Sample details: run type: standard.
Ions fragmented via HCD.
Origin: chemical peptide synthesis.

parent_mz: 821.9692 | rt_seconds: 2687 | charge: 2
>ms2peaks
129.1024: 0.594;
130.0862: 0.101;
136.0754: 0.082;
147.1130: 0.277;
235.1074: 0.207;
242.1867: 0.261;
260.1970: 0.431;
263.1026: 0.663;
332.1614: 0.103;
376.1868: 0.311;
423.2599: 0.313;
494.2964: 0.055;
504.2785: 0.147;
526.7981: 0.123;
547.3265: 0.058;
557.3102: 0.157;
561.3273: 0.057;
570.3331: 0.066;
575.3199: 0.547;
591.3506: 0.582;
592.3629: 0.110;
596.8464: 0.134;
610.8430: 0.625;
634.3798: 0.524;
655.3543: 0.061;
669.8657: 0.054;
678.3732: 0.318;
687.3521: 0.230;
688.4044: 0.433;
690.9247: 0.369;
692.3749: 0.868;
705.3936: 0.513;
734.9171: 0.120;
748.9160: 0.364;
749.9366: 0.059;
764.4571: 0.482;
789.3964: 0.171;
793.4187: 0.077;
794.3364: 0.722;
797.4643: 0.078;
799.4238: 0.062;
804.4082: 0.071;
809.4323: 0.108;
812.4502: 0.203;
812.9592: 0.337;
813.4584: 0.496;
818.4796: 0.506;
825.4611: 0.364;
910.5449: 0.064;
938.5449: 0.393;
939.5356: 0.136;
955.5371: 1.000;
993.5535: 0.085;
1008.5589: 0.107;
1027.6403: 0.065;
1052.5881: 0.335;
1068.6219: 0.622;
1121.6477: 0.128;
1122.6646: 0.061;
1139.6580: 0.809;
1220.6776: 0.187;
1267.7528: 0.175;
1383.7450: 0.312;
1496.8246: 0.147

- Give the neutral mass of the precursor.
  In daltons, 1641.924, from (m/z − 1.00728) × 2.

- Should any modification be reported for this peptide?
  Negative.

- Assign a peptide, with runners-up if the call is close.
  1) DFLKALHINPAYIK [99%]

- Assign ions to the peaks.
  147.1130 y1+; 260.1970 y2+; 423.2599 y3+; 494.2964 y4+; 591.3506 y5+; 705.3936 y6+; 818.4796 y7+; 955.5371 y8+; 1068.6219 y9+; 1139.6580 y10+; 570.3331 y10++; 1267.7528 y11+; 634.3798 y11++; 690.9247 y12++; 764.4571 y13++; 263.1026 b2+; 376.1868 b3+; 504.2785 b4+; 575.3199 b5+; 688.4044 b6+; 825.4611 b7+; 938.5449 b8+; 1052.5881 b9+; 526.7981 b9++; 1220.6776 b11+; 610.8430 b11++; 1383.7450 b12+; 692.3749 b12++; 1496.8246 b13+; 748.9160 b13++; 129.1024 y1-H2O+; 130.0862 y1-NH3+; 242.1867 y2-H2O+; 557.3102 b5-H2O+; 235.1074 a2+; 547.3265 a5+; 797.4643 a7+; 812.9592 precursor-H2O++; 813.4584 precursor-NH3++; 332.1614 PAY internal; 136.0754 immonium Y

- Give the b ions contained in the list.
  b2, b3, b4, b5, b6, b7, b8, b9, b11, b12 and b13.

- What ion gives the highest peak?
  The peak at m/z 955.5371 is assigned to y8+, which represents the last 8 residues (HINPAYIK), charge 1+.

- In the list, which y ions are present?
  y1, y2, y3, y4, y5, y6, y7, y8, y9, y10, y11, y12 and y13.

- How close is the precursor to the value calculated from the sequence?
  Calc. m/z 821.9694, error -0.3 ppm.